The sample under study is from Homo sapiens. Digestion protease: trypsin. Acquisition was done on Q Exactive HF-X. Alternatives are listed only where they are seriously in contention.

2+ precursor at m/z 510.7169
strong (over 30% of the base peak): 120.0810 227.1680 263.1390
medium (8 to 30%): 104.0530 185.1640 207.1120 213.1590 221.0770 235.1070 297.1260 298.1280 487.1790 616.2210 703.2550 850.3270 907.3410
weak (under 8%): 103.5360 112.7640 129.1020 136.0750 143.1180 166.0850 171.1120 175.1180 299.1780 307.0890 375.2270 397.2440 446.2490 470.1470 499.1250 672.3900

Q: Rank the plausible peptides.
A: LGFSEYC(mmts)R (confidence 99%)

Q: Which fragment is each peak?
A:
mz,ion
120.0810,immonium F
136.0750,immonium Y
143.1180,a2
171.1120,b2
175.1180,y1
307.0890,y2-NH3
470.1470,y3-NH3
487.1790,y3
616.2210,y4
703.2550,y5
850.3270,y6
907.3410,y7

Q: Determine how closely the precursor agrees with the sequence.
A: With a calculated m/z of 510.7175, the error comes to -1.2 ppm.

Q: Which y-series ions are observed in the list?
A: y1, y3, y4, y5, y6 and y7.